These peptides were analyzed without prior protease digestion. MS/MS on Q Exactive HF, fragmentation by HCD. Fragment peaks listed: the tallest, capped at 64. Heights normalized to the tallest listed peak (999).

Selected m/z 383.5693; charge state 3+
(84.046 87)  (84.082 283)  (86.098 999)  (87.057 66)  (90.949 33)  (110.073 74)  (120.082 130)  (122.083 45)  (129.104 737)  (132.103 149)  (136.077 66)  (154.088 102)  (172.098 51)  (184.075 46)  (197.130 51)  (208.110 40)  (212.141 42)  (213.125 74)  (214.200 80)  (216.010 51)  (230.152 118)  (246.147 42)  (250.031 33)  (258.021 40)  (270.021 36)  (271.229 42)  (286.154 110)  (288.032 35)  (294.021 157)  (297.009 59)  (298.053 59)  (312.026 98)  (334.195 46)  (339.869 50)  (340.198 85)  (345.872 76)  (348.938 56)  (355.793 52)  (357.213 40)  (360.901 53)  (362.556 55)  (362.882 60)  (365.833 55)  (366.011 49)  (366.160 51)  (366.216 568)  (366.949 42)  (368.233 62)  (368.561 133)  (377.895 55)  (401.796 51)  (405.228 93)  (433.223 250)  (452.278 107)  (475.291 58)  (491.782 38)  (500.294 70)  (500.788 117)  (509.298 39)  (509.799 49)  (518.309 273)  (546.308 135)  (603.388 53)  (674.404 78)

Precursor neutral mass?
Neutral mass = 3 × (m/z − 1.00728) = 1147.686 Da.

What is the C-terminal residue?
L/I, leucine or isoleucine.

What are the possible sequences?
1) REFLKTKNL	near certain, 99%

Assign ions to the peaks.
imm. E-H2O at 84.05, imm. K-NH3 at 84.08, imm. L/I at 86.10, imm. N at 87.06, imm. F at 120.08, y(1)+ at 132.10, b(3)-H2O++ at 208.11, y(2)+ at 246.15, b(2)+ at 286.15, y(3)-NH3+ at 357.21, p-NH3+++ at 377.90, a(3)+ at 405.23, b(3)+ at 433.22, b(7)++ at 452.28, y(4)+ at 475.29, b(8)-H2O++ at 500.29, b(8)-NH3++ at 500.79, b(8)++ at 509.30, b(8)++ isotope at 509.80, a(4)+ at 518.31, b(4)+ at 546.31, y(5)+ at 603.39, b(5)+ at 674.40

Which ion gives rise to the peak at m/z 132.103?
The peak at m/z 132.103 belongs to y(1)+, i.e. the last residue (L), charge 1+.

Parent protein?
Endosome-associated-trafficking regulator 1 (ENTR1, Q96C92), residues 112 to 120.